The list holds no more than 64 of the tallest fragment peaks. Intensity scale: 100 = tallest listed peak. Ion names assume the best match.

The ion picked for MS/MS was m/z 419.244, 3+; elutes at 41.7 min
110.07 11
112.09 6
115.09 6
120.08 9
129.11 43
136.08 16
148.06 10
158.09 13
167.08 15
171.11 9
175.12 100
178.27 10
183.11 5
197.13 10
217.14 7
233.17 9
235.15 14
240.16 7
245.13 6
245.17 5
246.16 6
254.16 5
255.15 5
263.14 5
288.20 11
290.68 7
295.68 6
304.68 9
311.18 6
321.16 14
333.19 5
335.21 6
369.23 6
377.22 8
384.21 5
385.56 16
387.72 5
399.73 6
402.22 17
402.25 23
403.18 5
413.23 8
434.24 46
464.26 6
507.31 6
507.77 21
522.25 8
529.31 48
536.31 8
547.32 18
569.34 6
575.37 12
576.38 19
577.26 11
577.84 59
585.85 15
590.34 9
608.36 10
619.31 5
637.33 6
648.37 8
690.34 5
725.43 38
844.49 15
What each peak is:
175.12 → y1
377.22 → y3
434.24 → y4
547.32 → y5
648.37 → y6
844.49 → y8
529.31 → y10(2+)
577.84 → y11(2+)
385.56 → y11(3+)
255.15 → b5(2+)
608.36 → b6
304.68 → b6(2+)
158.09 → y1-NH3
590.34 → b6-H2O
295.68 → b6-H2O(2+)
171.11 → a2
197.13 → int. PV
311.18 → int. PGR
507.31 → int. PGRPV
569.34 → int. PVTLGT
112.09 → R-NH3 immonium
Leading candidate: TPGRPVTLGTTR [very high]
Modified residues: none
Elemental formula: C53H94N18O17
Matched intensity: 47%
Protein: Transcriptional regulator protein (RHE_CH01822, Q2K971)
Position in protein: 96-107
Observed mass: 1254.710 Da

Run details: Source species: Rhizobium etli CFN 42. The sample: strain: CFN42; material: bacteroids from root nodules; setting: symbiosis with Phaseolus vulgaris; time: 18 days post-inoculation. For digestion, trypsin was used. These are HCD spectra acquired on LTQ.